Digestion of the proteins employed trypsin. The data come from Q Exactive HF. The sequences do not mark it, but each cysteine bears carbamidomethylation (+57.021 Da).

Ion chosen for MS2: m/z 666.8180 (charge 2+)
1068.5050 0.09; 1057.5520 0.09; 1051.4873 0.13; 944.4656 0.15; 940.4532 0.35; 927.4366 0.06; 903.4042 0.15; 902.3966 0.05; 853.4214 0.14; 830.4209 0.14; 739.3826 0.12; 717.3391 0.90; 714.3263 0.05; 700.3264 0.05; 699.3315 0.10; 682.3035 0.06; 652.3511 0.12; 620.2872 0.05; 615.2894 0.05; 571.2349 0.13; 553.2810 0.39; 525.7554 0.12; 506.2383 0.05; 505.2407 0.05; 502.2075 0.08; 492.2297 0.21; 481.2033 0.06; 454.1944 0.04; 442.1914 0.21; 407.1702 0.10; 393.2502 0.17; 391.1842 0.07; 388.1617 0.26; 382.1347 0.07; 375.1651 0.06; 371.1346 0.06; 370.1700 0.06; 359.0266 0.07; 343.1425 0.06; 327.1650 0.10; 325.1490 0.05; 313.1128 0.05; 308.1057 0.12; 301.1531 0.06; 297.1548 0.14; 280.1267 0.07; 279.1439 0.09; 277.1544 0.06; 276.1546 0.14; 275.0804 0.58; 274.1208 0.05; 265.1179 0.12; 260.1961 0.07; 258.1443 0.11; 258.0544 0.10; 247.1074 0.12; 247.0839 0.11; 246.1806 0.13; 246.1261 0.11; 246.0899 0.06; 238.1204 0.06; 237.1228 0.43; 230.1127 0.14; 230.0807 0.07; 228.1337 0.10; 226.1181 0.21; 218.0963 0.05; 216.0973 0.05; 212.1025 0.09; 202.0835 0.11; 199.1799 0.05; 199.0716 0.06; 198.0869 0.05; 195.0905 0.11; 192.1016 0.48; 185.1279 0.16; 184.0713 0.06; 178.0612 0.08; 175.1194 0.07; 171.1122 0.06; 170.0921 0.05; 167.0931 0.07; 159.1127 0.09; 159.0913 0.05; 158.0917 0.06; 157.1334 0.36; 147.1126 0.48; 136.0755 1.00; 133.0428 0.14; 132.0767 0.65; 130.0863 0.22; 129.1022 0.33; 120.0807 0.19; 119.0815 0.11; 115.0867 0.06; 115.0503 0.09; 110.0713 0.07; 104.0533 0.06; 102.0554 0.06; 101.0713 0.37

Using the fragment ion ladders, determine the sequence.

Given a precursor m/z of 666.8180 and a charge of 2+, the neutral mass equals 1331.621 Da.

y series from the C-terminal end, starting value H2O + H+ (19.018):
y1 147.1126: +128.0948 = K
y2 246.1806: +99.0680 = V
y3 393.2502: +147.0696 = F
y4 553.2810: +160.0308 = C(+57.02)
y5 652.3511: +99.0701 = V
y6 739.3826: +87.0315 = S
y7 853.4214: +114.0388 = N
y8 940.4532: +87.0318 = S
y9 1068.5050: +128.0518 = Q
The last y ion falls 264.12 short of MH+, which corresponds to a gap that fits T + Y (order open)

Together the steps give {264.12}QSNSVCFVK, with each open stretch written as its mass.

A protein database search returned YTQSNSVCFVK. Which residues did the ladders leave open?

YT weighs 264.111, for the gap of 264.12.
Peptide mass: 1331.618 Da (calculated).

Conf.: confident
Fragment assignments: 101.0713 imm(Q); 120.0807 imm(F); 129.1022 y1-H2O; 130.0863 y1-NH3; 133.0428 imm(C(cam)); 136.0755 imm(Y); 147.1126 y1; 237.1228 a2; 246.1806 y2; 247.1074 b2-H2O; 265.1179 b2; 375.1651 b3-H2O; 393.2502 y3; 525.7554 y9-H2O++; 553.2810 y4; 652.3511 y5; 739.3826 y6; 853.4214 y7; 940.4532 y8; 1051.4873 y9-NH3; 1068.5050 y9
Probable second peptide in the scan: NCLNLPQTDEK (2+, m/z 666.32): 275.0804 b2; 276.1546 y2; 388.1617 b3; 391.1842 y3; 492.2297 y4; 502.2075 b4; 615.2894 b5; 620.2872 y5; 717.3391 y6; 830.4209 y7; 944.4656 y8; 1057.5520 y9